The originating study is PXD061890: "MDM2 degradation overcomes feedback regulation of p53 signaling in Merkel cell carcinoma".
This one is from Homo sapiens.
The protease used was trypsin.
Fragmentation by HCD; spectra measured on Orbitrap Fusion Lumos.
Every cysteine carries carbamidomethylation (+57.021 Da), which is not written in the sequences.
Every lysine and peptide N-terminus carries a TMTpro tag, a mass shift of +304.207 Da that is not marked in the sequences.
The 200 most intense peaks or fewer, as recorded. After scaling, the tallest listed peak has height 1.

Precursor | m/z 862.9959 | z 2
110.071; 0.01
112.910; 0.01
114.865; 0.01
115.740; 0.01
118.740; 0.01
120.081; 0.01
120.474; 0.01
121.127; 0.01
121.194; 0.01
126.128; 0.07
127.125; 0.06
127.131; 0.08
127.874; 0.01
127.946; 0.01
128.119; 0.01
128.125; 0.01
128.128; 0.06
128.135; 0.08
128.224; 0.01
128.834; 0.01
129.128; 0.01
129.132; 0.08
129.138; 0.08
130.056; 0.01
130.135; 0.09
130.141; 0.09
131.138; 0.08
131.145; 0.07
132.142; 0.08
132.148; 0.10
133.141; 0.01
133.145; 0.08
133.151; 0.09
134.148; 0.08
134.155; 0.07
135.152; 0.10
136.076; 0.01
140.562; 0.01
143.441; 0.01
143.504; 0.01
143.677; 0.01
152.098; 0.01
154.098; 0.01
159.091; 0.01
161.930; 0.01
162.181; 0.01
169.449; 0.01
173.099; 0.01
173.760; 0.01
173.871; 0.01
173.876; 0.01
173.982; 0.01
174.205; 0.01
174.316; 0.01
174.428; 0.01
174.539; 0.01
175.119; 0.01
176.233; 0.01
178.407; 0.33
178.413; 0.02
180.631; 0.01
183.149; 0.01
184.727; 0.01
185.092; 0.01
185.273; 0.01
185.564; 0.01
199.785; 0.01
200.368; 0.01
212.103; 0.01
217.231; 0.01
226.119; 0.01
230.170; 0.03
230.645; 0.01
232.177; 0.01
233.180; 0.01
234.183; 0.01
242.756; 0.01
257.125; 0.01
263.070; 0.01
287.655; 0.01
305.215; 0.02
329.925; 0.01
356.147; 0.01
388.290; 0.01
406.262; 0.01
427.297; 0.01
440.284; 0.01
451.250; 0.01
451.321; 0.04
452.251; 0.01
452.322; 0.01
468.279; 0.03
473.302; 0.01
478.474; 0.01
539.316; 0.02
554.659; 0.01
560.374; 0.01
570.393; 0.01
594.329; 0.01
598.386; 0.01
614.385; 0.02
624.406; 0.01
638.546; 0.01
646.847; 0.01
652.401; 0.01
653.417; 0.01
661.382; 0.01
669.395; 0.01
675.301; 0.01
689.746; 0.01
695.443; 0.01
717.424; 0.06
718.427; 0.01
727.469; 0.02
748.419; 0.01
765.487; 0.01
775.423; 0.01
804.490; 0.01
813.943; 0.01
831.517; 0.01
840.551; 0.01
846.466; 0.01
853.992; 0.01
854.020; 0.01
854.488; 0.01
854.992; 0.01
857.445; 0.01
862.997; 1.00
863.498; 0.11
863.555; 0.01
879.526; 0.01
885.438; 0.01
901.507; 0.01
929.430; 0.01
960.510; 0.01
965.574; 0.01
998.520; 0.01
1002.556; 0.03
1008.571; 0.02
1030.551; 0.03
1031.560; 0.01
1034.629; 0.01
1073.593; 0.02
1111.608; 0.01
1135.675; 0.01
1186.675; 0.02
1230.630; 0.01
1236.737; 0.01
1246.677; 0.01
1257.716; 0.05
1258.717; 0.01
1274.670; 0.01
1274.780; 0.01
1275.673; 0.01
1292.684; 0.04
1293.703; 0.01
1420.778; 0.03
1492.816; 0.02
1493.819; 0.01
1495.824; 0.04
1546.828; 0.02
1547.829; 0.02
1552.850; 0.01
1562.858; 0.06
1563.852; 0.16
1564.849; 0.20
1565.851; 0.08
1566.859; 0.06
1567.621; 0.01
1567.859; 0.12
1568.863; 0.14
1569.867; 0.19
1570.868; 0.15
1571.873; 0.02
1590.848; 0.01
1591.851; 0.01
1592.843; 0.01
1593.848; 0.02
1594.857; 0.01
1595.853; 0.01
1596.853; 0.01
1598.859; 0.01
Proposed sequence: YAILNEPFK + a sodium ion in place of a proton (+21.982 Da) (site open)
ID confidence: highly likely
Not ruled out: none
From protein: Chromodomain-helicase-DNA-binding protein 4 (CHD4, Q14839)
Protein positions: 1758-1766
Protein's organism: Homo sapiens
Identified fragments: 451.32: y1+, 598.39: y2+, 695.44: y3+, 846.47: y4+, 960.51: y5+, 1073.59: y6+, 1186.68: y7+, 1257.72: y8+, 468.28: b1+, 539.32: b2+, 652.40: b3+, 765.49: b4+, 879.53: b5+, 1030.55: b6+, 1274.67: b8+, 440.28: a1+, 624.41: a3+, 1002.56: a6+, 1246.68: a8+, 853.99: parent-H2O++, 854.49: parent-NH3++, 863.00: parent++, 120.08: imm. F, 136.08: imm. Y, 305.22: cleaved tag, 126.13: reporter, 127.13: reporter, 127.13: reporter, 128.13: reporter, 128.13: reporter, 128.14: reporter, 129.13: reporter, 129.13: reporter, 129.14: reporter, 130.14: reporter, 130.14: reporter, 131.14: reporter, 131.15: reporter, 132.14: reporter, 132.15: reporter, 133.14: reporter, 133.15: reporter, 133.15: reporter, 134.15: reporter, 134.16: reporter, 135.15: reporter, 452.32: y1+ iso1, 854.99: parent-NH3++ iso1, 863.50: parent++ iso1, 1031.56: b6+ iso1, 1258.72: y8+ iso1, 1275.67: b8+ iso1